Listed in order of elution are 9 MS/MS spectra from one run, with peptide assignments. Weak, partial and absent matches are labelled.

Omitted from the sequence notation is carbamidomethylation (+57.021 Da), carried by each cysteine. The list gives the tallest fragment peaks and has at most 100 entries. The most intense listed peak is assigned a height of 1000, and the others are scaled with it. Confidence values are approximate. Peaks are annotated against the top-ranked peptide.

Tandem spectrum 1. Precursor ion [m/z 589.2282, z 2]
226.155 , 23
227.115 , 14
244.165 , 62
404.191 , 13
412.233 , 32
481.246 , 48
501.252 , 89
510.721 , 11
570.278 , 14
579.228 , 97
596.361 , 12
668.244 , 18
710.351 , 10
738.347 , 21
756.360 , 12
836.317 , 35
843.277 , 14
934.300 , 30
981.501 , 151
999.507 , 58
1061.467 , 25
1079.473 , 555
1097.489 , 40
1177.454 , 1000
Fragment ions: 244.165 [y2 +PK]; 404.191 [y3 +C]; 501.252 [y4 +P]; 668.244 [y5 +S(ph)]; 934.300 [b7]; 226.155 [y2-18]; 570.278 [y5-98]; 756.360 [y7-98]; 412.233 [b4-98]; 579.228 [b5-98]; 836.317 [b7-98]
Likeliest peptide: S(ph)RSVS(ph)PCPK
Confidence: 80%
Could also be: SRS(ph)VS(ph)PCPK [15%]
Positional isomers that this scan does not fully resolve.
Measured neutral mass: 1176.442 Da

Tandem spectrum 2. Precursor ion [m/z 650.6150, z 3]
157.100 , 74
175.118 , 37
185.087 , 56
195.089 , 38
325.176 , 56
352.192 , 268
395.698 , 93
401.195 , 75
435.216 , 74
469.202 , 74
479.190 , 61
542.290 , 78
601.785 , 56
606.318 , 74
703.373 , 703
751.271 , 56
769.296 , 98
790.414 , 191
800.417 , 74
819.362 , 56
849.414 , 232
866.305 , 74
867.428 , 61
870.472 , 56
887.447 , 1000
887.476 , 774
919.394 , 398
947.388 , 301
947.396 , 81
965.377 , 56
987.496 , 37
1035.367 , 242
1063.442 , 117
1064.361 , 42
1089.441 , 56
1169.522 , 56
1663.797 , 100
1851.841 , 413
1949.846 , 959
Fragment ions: 606.318 [y5]; 703.373 [y6 +P]; 352.192 [y6^2]; 790.414 [y7 +S]; 887.447 [y8 +P]; 542.290 [y10^2 +PV]; 1663.797 [y15-18]
Likeliest peptide: TS(ph)SKESS(ph)PVPSPTSDRK
Confidence: 20%
Could also be: TSS(ph)KESS(ph)PVPSPTSDRK [15%]; TSSKES(ph)S(ph)PVPSPTSDRK [10%]; T(ph)SSKESS(ph)PVPSPTSDRK [10%]
Positional isomers that this scan does not fully resolve.
Measured neutral mass: 1948.823 Da

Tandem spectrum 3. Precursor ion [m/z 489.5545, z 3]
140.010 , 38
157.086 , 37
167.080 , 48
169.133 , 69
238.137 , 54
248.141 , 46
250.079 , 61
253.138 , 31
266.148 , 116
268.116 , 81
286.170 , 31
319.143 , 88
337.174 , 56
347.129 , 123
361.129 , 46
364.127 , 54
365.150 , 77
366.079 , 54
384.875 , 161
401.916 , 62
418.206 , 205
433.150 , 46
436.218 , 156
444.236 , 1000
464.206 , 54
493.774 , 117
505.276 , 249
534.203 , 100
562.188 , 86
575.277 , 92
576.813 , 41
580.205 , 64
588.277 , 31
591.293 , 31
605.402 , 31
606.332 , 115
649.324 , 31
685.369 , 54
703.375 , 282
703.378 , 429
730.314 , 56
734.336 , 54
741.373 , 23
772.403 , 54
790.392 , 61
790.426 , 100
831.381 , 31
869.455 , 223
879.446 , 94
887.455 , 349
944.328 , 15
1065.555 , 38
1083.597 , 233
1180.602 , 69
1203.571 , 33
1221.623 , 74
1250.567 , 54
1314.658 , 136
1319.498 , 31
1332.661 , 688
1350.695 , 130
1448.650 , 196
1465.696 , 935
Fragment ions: 505.276 [y4]; 253.138 [y4^2]; 606.332 [y5 +T]; 703.375 [y6 +P]; 790.392 [y7 +S]; 887.455 [y8 +P]; 444.236 [y8^2]; 493.774 [y9^2 +V]; 1083.597 [y10 +P]; 1250.567 [y11 +S(ph)]; 580.205 [b5]; 685.369 [y6-18]; 772.403 [y7-18]; 869.455 [y8-18]; 1065.555 [y10-18]; 576.813 [y11-98^2]; 366.079 [b3-18]; 562.188 [b5-18]; 364.127 [int S(ph)PV]
Likeliest peptide: ESS(ph)PVPSPTSDRK
Confidence: 90%
Could also be: ES(ph)SPVPSPTSDRK [5%]
Positional isomers that this scan does not fully resolve.
Intensity explained: 38% | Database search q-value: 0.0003 | Measured neutral mass: 1465.642 Da

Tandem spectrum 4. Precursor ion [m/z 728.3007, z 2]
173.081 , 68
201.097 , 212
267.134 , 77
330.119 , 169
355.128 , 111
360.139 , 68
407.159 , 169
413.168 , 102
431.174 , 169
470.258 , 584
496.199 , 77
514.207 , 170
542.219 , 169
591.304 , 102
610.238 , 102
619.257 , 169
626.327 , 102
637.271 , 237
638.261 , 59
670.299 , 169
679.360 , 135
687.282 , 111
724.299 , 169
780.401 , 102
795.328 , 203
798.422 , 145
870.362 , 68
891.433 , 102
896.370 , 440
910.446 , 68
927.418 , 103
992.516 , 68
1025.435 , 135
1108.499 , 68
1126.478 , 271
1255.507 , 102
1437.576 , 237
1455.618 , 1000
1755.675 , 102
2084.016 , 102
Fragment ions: 470.258 [y4]; 637.271 [y5 +S(ph)]; 724.299 [y6 +S]; 795.328 [y7 +A]; 896.370 [y8 +T]; 1025.435 [y9 +E]; 1126.478 [y10 +T]; 1255.507 [y11 +E]; 431.174 [b4]; 619.257 [y5-18]; 413.168 [b4-18]; 542.219 [b5-18]; 360.139 [int EET]
Likeliest peptide: AEETETASS(ph)PPEK
Confidence: 85%
Could also be: AEETETAS(ph)SPPEK [15%]
Positional isomers that this scan does not fully resolve.
Intensity explained: 41% | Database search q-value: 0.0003 | Measured neutral mass: 1454.587 Da

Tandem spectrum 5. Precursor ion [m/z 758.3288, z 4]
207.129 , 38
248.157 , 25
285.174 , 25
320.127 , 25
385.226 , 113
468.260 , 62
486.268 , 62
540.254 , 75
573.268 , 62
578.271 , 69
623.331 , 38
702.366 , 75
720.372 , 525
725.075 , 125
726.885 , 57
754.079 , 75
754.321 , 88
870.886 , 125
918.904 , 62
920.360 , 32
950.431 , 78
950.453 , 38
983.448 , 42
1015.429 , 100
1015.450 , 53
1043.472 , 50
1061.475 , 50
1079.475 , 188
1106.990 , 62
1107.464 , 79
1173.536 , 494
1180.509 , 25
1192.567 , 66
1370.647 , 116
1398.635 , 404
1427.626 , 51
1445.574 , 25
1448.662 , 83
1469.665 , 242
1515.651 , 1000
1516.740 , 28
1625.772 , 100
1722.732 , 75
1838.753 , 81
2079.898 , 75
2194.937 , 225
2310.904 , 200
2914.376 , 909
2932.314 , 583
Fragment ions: 248.157 [y2 +TK]; 385.226 [y3 +H]; 486.268 [y4 +T]; 623.331 [y5 +H]; 720.372 [y6 +P]; 950.431 [y8 +DD]; 1079.475 [y9 +E]; 1192.567 [y10 +L]; 1015.450 [b9]; 1173.536 [b11 +SA]; 1398.635 [b13 +PQ]; 1469.665 [b14 +A]; 1838.753 [b17 +S(ph)SD]; 2310.904 [b21]; 468.260 [y4-18]; 702.366 [y6-18]; 1061.475 [y9-18]; 540.254 [b5-18]; 578.271 [b11-18^2]; 870.886 [b17-98^2]; 1106.990 [b21-98^2]; 1370.647 [a13]; 754.079 [parent-17^4]; 1515.651 [parent^2]
Likeliest peptide: RQDASERGDSAPQAS(ph)SDLEDDPHTHTK
Confidence: 50%
Could also be: RQDASERGDSAPQASS(ph)DLEDDPHTHTK [40%]
Positional isomers that this scan does not fully resolve.
Measured neutral mass: 3029.286 Da

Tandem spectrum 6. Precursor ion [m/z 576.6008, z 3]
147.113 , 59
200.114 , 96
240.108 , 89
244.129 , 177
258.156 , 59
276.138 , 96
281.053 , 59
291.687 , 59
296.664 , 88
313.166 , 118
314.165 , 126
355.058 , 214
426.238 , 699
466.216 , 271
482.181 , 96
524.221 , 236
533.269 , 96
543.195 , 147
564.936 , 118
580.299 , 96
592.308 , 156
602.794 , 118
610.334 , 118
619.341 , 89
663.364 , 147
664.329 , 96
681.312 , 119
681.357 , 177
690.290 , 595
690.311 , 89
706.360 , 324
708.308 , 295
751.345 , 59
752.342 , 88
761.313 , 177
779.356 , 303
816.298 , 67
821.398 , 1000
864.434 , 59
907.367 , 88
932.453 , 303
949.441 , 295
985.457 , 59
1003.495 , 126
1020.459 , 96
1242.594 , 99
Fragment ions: 147.113 [y1 +K]; 619.341 [y5]; 706.360 [y6 +S]; 821.398 [y7 +D]; 949.441 [y8 +Q]; 602.794 [y11^2 +PSA]; 524.221 [b4]; 708.308 [b6 +PS]; 779.356 [b7 +A]; 466.216 [y8-18^2]; 313.166 [b3-98]; 426.238 [b4-98]; 610.334 [b6-98]; 690.290 [b6-18]; 681.357 [b7-98]; 751.345 [a7]
Likeliest peptide: RS(ph)SLPSAQDSTEIEK
Confidence: 55%
Could also be: RSS(ph)LPSAQDSTEIEK [40%]
Positional isomers that this scan does not fully resolve.
Measured neutral mass: 1726.781 Da

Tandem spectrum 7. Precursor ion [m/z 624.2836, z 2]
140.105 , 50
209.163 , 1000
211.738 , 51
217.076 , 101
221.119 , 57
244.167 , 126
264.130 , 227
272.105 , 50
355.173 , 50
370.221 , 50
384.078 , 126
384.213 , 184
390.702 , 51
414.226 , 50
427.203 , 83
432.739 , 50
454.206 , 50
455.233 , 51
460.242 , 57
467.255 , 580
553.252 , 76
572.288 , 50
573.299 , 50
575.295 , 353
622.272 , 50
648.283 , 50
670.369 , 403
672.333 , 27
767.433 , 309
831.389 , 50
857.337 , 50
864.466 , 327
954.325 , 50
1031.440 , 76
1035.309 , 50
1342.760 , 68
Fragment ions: 244.167 [y2 +PK]; 460.242 [y4 +SE]; 670.369 [y6 +PL]; 767.433 [y7 +P]; 384.213 [y7^2]; 864.466 [y8 +P]; 432.739 [y8^2]; 217.076 [b2 +SE]; 384.078 [b3 +S(ph)]; 467.255 [y9-98^2]; 857.337 [b8-18]; 575.295 [parent-98^2]
Likeliest peptide: SES(ph)PPPLSEPK
Confidence: 95%
Intensity explained: 52% | Measured neutral mass: 1246.553 Da

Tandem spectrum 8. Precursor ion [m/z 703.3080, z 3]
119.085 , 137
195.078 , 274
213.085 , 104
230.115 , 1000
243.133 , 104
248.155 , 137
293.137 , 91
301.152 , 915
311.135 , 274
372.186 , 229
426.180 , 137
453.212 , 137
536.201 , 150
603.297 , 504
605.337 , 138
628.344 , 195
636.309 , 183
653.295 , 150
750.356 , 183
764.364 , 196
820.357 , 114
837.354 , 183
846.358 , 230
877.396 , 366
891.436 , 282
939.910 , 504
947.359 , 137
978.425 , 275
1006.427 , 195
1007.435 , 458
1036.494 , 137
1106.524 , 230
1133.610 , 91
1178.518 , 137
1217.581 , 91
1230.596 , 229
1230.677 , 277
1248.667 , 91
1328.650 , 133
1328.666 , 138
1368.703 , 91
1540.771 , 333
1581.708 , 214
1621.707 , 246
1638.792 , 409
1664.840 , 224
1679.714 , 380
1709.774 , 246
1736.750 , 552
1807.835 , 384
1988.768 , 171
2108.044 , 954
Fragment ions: 603.297 [y5]; 978.425 [y8 +PPT(ph)]; 1328.650 [y11 +PPR]; 1679.714 [y14 +PSS(ph)]; 1736.750 [y15 +G]; 939.910 [y17^2 +AA]; 230.115 [b2 +TQ]; 301.152 [b3 +A]; 372.186 [b4 +A]; 1133.610 [y10-98]; 1709.774 [y16-98]; 213.085 [b2-17]
Likeliest peptide: TQAAGPSS(ph)PPRPPT(ph)PEETK
Confidence: 45%
Could also be: TQAAGPS(ph)S(ph)PPRPPTPEETK [25%]; TQAAGPS(ph)SPPRPPT(ph)PEETK [15%]
Positional isomers that this scan does not fully resolve.
Measured neutral mass: 2106.902 Da

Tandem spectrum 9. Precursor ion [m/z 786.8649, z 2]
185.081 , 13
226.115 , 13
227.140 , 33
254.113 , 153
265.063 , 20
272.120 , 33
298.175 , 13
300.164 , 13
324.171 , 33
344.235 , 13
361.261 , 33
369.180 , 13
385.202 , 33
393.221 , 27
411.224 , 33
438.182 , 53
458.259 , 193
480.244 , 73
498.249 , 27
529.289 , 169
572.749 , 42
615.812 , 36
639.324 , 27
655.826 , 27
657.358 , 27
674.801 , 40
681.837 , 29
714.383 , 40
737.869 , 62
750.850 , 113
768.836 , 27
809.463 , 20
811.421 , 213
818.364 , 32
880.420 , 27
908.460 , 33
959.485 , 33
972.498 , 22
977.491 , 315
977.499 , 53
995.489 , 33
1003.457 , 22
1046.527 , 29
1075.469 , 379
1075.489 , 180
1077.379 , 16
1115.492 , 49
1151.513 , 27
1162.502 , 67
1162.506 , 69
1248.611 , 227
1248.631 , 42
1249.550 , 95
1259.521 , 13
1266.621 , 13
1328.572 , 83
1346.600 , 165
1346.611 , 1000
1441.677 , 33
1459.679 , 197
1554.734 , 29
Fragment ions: 458.259 [y3 +PWR]; 529.289 [y4 +A]; 657.358 [y5 +Q]; 811.421 [y7 +PG]; 1075.469 [y9 +PS(ph)]; 1162.506 [y10 +S]; 1249.550 [y11 +S]; 1346.600 [y12 +P]; 1459.679 [y13 +L]; 227.140 [b2 +(ac)-AL]; 411.224 [b4 +PS]; 498.249 [b5 +S]; 1115.492 [b11]; 977.491 [y9-98]; 572.749 [y10-18^2]; 1248.611 [y12-98]; 1328.572 [y12-18]; 1441.677 [y13-18]; 393.221 [b4-18]; 480.244 [b5-18]; 737.869 [parent-98^2]; 298.175 [int LPS]; 369.180 [int PSSP]
Likeliest peptide: (ac)-ALPSSPS(ph)PGQAPWR
Confidence: 95%
Intensity explained: 51% | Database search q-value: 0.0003 | Measured neutral mass: 1571.715 Da

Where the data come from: The sample is from Rattus rattus. Rats received repeated oral doses of the PXR agonist pregnenolone 16alpha-carbonitrile (PCN) for 7 days, and liver was analysed by transcriptomics, proteomics, phosphoproteomics and metabolomics to understand PXR roles in non-genotoxic signalling and energy homeostasis. Homogenate supernatant, membrane and cytosolic fractions were analysed. Conditions of this sample: material: liver. Enzyme used for proteolysis: trypsin. Acquisition was done on TripleTOF 5600.